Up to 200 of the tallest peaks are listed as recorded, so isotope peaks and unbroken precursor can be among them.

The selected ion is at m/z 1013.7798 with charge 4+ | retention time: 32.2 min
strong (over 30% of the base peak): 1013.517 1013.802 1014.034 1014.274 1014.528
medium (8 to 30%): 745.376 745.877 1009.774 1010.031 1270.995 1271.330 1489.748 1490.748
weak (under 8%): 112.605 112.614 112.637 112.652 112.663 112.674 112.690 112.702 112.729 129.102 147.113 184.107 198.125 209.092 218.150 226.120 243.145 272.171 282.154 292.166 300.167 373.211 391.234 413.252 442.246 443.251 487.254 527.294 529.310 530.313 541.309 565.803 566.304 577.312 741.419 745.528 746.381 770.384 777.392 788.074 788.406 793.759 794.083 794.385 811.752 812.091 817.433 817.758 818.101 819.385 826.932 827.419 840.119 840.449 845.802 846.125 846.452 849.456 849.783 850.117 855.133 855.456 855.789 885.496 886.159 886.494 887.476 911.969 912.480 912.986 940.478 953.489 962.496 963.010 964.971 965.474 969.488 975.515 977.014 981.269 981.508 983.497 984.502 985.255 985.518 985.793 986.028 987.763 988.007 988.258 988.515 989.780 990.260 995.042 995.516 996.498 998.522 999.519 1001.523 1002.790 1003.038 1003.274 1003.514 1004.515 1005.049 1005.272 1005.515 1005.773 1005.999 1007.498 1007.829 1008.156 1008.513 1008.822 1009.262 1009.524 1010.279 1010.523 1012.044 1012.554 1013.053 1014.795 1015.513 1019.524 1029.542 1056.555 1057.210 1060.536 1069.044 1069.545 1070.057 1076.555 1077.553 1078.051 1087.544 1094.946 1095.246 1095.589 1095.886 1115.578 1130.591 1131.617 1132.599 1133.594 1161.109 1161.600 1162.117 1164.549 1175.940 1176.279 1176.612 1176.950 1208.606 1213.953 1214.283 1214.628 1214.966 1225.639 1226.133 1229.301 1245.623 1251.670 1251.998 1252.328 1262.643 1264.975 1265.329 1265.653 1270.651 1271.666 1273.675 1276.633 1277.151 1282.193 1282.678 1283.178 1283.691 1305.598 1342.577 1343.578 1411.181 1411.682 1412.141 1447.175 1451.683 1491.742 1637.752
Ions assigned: [(198.125, "b4-H2O^2+"), (226.120, "b2-NH3"), (243.145, "b2"), (272.171, "a3"), (282.154, "b3-H2O"), (300.167, "b3"), (413.252, "b4"), (527.294, "b5"), (529.310, "y5"), (530.313, "y5 M+1"), (565.803, "y11^2+"), (566.304, "y11^2+ M+1"), (745.376, "y14^2+"), (745.877, "y14^2+ M+1"), (746.381, "y14^2+ M+2"), (770.384, "b8"), (777.392, "b15^2+"), (793.759, "b23^3+"), (817.433, "b24^3+"), (826.932, "b16^2+"), (855.133, "b25^3+"), (885.496, "y8"), (886.494, "y8 M+1"), (887.476, "b26^3+"), (911.969, "b18^2+"), (953.489, "b19-H2O^2+"), (962.496, "b19^2+"), (969.488, "b10"), (985.518, "y28^3+"), (1003.038, "b20-H2O^2+"), (1003.514, "b20-NH3^2+"), (1008.513, "b29^3+"), (1009.262, "p-H2O^4+"), (1009.524, "p-NH3^4+"), (1009.774, "p-NH3^4+ M+1"), (1010.031, "p-NH3^4+ M+2"), (1010.279, "p-NH3^4+ M+3"), (1012.044, "b20^2+"), (1012.554, "b20^2+ M+1"), (1013.053, "b20^2+ M+2"), (1015.513, "y19^2+"), (1029.542, "y10"), (1056.555, "b31^3+"), (1060.536, "b21-NH3^2+"), (1069.044, "b21^2+"), (1069.545, "b21^2+ M+1"), (1115.578, "y21^2+"), (1130.591, "y11"), (1175.940, "y34^3+"), (1176.279, "y34^3+ M+1"), (1176.612, "y34^3+ M+2"), (1176.950, "y34^3+ M+3"), (1213.953, "y35^3+"), (1214.283, "y35^3+ M+1"), (1214.628, "y35^3+ M+2"), (1214.966, "y35^3+ M+3"), (1225.639, "b24^2+"), (1226.133, "b24^2+ M+1"), (1245.623, "y12"), (1251.670, "y36^3+"), (1251.998, "y36^3+ M+1"), (1252.328, "y36^3+ M+2"), (1270.651, "y37^3+"), (1270.995, "y37^3+ M+1"), (1271.330, "y37^3+ M+2"), (1271.666, "y37^3+ M+3"), (1273.675, "b25-NH3^2+"), (1282.193, "b25^2+"), (1489.748, "y14"), (1490.748, "y14 M+1"), (1491.742, "y14 M+2")]
Call: NKGINGADAQEALDRVGITVNKNAIPFDTGSPMKPSGIR
Conf.: high
Elemental formula: C173H287N53O57S
Mass error: -0.2 ppm
Share of listed intensity explained: 29%
Taxon: Akkermansia muciniphila
Measured neutral mass: 4051.090 Da
Order taken from the database: N1-K2, G6-D8, A9-Q10, A12-R15, G17-I18, K22-N23, G30-S31, P32-K34, P35-R39
Probably mixed in: YKVWPSFDEITTSTPEK [z=2] - y1 147.113, b2 292.166, y3 373.211, b3 391.234, b4 577.312, y9 1005.515, y13 1451.683

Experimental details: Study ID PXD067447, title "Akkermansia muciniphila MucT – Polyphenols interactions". Taxonomy: Akkermansia muciniphila ATCC BAA-835. Experimental condition: strain: MucT (ATCC BAA-835); material: cells; medium: basal medium; treatment: vehicle control; time: 12 h. Protease: trypsin. Acquisition: HCD on Orbitrap Exploris 480.